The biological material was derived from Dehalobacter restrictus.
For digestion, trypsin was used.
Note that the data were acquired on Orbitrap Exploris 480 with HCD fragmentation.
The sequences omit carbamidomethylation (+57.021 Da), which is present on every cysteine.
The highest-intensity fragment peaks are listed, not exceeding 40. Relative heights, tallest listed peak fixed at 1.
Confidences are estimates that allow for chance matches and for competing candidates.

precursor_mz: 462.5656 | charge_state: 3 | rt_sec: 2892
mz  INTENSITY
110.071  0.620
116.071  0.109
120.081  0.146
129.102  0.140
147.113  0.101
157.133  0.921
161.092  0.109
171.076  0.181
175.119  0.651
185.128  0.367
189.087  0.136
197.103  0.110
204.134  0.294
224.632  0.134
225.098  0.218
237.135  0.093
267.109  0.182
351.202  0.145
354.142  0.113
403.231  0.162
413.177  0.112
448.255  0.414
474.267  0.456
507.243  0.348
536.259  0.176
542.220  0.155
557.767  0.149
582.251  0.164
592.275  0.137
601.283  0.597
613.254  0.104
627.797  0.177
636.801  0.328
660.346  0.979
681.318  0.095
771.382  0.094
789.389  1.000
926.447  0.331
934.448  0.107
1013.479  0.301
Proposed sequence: LASTSHEWALDR, probability 99%
Mods: none
Chemical formula: C60H92N18O20
Intensity explained: 79%
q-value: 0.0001
Source protein: Transcription antitermination protein NusB (nusB, A0A857DIT0)
Species: Dehalobacter restrictus
Precursor neutral mass: 1384.675 Da
Order taken from the database: L10-D11
Peak assignments: 110.07: H immonium, 157.13: a2, 161.09: ST-CO internal, 171.08: ST-H2O internal, 175.12: y1, 185.13: b2, 189.09: ST internal, 197.10: SH-CO internal, 225.10: SH internal, 267.11: HE internal, 354.14: SHE internal, 403.23: y3, 413.18: STSH internal, 474.27: y4, 507.24: y8^2, 557.77: y9^2, 592.28: y10-H2O^2, 601.28: y10^2, 627.80: y11-H2O^2, 636.80: y11^2, 660.35: y5, 771.38: y6-H2O, 789.39: y6, 926.45: y7, 1013.48: y8
Probably co-isolated: TDVHEVEEPFGK (3+, m/z 462.89): 147.11: y1, 204.13: y2, 351.20: y3, 448.26: y4, 582.25: b5, 681.32: b6, 934.45: y8